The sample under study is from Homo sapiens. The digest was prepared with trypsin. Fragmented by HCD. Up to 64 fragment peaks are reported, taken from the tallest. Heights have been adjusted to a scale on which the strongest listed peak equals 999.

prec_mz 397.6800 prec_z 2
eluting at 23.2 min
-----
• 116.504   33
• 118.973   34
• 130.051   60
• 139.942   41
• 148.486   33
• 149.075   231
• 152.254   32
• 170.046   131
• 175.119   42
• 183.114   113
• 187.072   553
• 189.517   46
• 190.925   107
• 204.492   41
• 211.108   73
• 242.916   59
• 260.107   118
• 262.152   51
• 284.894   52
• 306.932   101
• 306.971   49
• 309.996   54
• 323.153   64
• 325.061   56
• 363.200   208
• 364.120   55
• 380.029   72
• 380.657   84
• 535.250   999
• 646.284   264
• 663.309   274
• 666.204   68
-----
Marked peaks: y1 = 175.119; y2 = 262.152; y3 = 363.200; y5 = 535.250; y6 = 663.309; b2 = 260.107; y6-NH3 = 646.284; y6-H2O(2+) = 323.153
Peptide: MQGDTSR
Chance of being right: 99%
Theoretical neutral mass: 793.3389 Da | Precursor mass error: +8.3 ppm | Intensity explained: 48% | Cleavages seen: 5 of 6 | Protein: Myosin light chain kinase 2, skeletal/cardiac muscle (MYLK2, Q9H1R3) | Residues: 220-226 | Species: Homo sapiens | Measured neutral mass: 793.345 Da